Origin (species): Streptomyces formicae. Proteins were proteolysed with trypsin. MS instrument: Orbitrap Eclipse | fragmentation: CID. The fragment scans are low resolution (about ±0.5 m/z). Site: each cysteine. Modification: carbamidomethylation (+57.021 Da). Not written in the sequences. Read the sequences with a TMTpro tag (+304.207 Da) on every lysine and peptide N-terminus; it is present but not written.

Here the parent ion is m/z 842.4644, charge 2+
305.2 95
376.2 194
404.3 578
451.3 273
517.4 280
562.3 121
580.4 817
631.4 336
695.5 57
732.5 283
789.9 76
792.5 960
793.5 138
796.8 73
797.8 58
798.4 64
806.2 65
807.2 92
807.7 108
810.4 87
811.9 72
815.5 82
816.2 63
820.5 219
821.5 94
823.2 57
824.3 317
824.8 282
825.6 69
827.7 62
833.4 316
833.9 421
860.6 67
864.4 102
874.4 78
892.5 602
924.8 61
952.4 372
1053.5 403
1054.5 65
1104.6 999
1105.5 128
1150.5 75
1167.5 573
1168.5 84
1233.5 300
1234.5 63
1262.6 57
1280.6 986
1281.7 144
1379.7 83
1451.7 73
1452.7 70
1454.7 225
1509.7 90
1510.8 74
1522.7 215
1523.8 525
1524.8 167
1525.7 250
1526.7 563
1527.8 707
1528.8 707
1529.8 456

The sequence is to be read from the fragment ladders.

The neutral mass calculated from the precursor m/z 842.4644 and charge 2+ is 1682.914 Da.

From the C-terminus, the y series, with water plus one proton (19.018) as its origin:
y1 451.3: +432.3 = K(+304.21)
y2 580.4: +129.1 = E
y3 695.5: +115.1 = D
y4 792.5: +97.0 = P
y5 952.4: +159.9 = C(+57.02)
y6 1053.5: +101.1 = T
y7 1167.5: +114.0 = N
y8 1280.6: +113.1 = L/I
The whole peptide (MH+) lies 403.3 above the last y ion, matching V with the terminal +304.21

b-ion series, N-terminus onward, starting at 1.007 (a proton):
b1 404.3: +403.3 = V with the terminal +304.21
b2 517.4: +113.1 = L/I
b3 631.4: +114.0 = N
b4 732.5: +101.1 = T
b5 892.5: +160.0 = C(+57.02)
b7 1104.6: +212.1 = tentatively D + P, or L/I + V, order unknown
b8 1233.5: +128.9 = E
Difference between MH+ less water and the last b ion: 432.4 = K(+304.21)

The matching peptide is VLNTCPDEK; 1682.916 Da is its calculated mass. The ladders do not distinguish L from I.

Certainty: very strong
Peak labels:
451.3,y1
580.4,y2
695.5,y3
792.5,y4
952.4,y5
1053.5,y6
1167.5,y7
1280.6,y8
404.3,b1
517.4,b2
631.4,b3
732.5,b4
892.5,b5
1104.6,b7
1233.5,b8
562.3,y2-H2O
1150.5,y7-NH3
1262.6,y8-H2O
874.4,b5-H2O
376.2,a1
833.9,prec-H2O++
793.5,y4 isotope
1054.5,y6 isotope
1105.5,b7 isotope
1168.5,y7 isotope
1234.5,b8 isotope
1281.7,y8 isotope